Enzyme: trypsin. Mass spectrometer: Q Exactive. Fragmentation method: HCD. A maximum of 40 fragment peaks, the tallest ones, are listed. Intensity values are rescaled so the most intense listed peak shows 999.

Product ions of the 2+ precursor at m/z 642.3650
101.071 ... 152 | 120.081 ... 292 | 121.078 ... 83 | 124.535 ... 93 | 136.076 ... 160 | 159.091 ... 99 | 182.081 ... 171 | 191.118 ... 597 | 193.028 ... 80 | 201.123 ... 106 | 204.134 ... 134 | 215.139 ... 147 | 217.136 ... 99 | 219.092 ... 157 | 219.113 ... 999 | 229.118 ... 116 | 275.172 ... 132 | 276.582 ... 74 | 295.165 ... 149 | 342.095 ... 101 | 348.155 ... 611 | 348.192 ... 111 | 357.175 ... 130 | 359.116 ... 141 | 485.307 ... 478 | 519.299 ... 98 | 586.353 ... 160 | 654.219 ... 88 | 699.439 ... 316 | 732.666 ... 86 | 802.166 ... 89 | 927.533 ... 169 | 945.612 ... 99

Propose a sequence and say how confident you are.
LDQDILTPLAGK (confident, 99%)

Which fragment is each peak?
101.071 [imm Q], 201.123 [a2], 204.134 [y2], 229.118 [b2], 275.172 [y3], 357.175 [b3], 359.116 [DQD internal], 485.307 [y5], 519.299 [y10-H2O²⁺], 586.353 [y6], 699.439 [y7]

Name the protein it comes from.
Nucleotidyl transferase domain-containing protein (LOC112285935, A9RGJ6), residues 246 to 257; number of other genes with the same peptide: 1.